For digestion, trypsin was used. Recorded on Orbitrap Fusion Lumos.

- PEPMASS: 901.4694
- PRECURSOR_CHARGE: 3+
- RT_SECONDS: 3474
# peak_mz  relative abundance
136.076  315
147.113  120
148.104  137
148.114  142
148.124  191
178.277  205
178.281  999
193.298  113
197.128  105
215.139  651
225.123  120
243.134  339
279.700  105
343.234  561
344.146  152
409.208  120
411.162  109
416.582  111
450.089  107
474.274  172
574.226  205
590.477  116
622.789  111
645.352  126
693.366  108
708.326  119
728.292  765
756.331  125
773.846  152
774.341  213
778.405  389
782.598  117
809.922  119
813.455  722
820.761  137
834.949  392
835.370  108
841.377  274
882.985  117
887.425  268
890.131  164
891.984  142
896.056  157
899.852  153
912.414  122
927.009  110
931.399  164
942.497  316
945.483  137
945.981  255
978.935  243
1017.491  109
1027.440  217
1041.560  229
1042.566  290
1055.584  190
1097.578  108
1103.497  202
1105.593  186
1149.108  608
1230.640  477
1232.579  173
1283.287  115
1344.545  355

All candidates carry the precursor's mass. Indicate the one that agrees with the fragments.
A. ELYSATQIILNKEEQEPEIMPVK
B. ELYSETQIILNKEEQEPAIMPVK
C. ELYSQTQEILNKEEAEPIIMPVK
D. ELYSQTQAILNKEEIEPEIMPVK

The answer is D.

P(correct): 0.99
Annotated peaks:
mz,ion
136.076,Imm-Y
147.113,y1+
197.128,internal PV
215.139,a2+
225.123,b2-H2O+
243.134,b2+
343.234,y3+
474.274,y4+
778.405,y13++
813.455,y7+
820.761,y21+++
834.949,y14++
882.985,y15-NH3++
927.009,y16++
942.497,y8+
945.483,b16++
945.981,b16++ M+1
1017.491,b9-NH3+
1041.560,y18++
1055.584,y9+
1105.593,y19++
1149.108,y20++
1230.640,y21++